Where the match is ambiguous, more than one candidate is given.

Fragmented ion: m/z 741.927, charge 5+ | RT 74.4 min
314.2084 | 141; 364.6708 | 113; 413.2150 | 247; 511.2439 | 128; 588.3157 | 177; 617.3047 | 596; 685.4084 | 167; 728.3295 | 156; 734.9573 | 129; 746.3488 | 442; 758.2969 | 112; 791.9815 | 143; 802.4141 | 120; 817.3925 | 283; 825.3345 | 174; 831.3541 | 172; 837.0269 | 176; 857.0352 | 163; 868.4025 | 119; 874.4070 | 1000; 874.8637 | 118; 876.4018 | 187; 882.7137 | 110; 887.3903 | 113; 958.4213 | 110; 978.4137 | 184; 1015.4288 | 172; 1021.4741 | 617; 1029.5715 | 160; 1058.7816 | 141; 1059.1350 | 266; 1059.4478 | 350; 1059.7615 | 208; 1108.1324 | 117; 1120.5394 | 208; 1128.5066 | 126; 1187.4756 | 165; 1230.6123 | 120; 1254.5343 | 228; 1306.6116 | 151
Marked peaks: 314.2084 (b3+), 364.6708 (y6-H2O++), 413.2150 (y3+), 511.2439 (y9++), 617.3047 (y5+), 728.3295 (y6-H2O+), 746.3488 (y6+), 817.3925 (y7+), 874.4070 (y8+), 1021.4741 (y9+), 1058.7816 (y26+++), 1120.5394 (y10+), 1254.5343 (y21++), 1306.6116 (y12+)
Proposed sequence: VLTAM[Oxidation]NQTWHPEHFFC[Carbamidomethyl]SHC[Carbamidomethyl]GEVFGAEGFHEK [probable]
Modified residues: oxidation on M5, carbamidomethylation on C16 and carbamidomethylation on C19
Matched intensity: 52%
Backbone bonds with an ion: 11 of 30
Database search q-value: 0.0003
Residues the ladder does not order: V1-T3, A4-M5, N6-H10, P11-C19, G20-E21, G27-F28, H29-K31

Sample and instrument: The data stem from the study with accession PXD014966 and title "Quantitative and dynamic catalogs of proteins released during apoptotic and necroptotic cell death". The sample was prepared from Homo sapiens. Proteolysis: trypsin. Precursors were fragmented using HCD.